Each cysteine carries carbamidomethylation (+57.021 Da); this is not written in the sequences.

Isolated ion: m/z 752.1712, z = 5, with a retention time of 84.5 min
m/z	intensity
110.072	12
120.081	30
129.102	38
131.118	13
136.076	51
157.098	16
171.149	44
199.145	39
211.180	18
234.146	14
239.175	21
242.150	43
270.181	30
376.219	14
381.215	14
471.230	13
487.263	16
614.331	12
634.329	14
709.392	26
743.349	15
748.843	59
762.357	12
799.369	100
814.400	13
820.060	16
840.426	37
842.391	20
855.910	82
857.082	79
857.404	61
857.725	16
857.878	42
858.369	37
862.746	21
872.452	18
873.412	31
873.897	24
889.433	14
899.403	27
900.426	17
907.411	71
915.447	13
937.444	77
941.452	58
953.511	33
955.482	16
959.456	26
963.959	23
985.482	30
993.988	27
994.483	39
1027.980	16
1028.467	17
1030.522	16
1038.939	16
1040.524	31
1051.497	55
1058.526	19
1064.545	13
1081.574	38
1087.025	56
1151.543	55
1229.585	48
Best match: VVALCAGSGGSVLQGVEADLYLTGEMSHHDVLDAASK, probability 99%
PTMs: only the fixed ones
Bonds covered: 18 of 36
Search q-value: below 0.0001
Protein match: NIF3-like protein 1 (Nif3l1, Q9EQ80)
Taxon: Mus musculus
Order not fixed by the main ion series: L4-A6, G7-S11, G15-V16, G24-H28, H29-D33, S36-K37
Identified fragments:
H immonium	110.072
y1-H2O	129.102
Y immonium	136.076
internal GV	157.098
a2	171.149
b2	199.145
y2	234.146
internal LQ	242.150
b3	270.181
y4	376.219
b6	614.331
y14++	748.843
y15++	799.369
y23+++	820.060
y16++	855.910
y24+++	862.746
y25+++	900.426
y17++	937.444
b11-H2O	941.452
y9	955.482
b11	959.456
y18-NH3++	985.482
y18++	993.988
y18++ 13C	994.483
b12-H2O	1040.524
y19++	1051.497
b12	1058.526
y20++	1087.025
y21++	1151.543
y23++	1229.585
Likely interfering peptide: LM(+15.99)DHVGTEPSMKEDQVIQLMNTIFSK (4+), giving y3 381.215, y6 709.392, y7 840.426, y8 953.511, y9 1081.574

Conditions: Sample origin: Mus musculus. Conditions of this sample: material: primary myoblasts; genotype: floxed control (Tnf flox); time: 2 days differentiation; extract: cytoplasmic protein fraction. Digestion enzyme: trypsin. MS2 spectra: HCD, acquired on Orbitrap Exploris 480.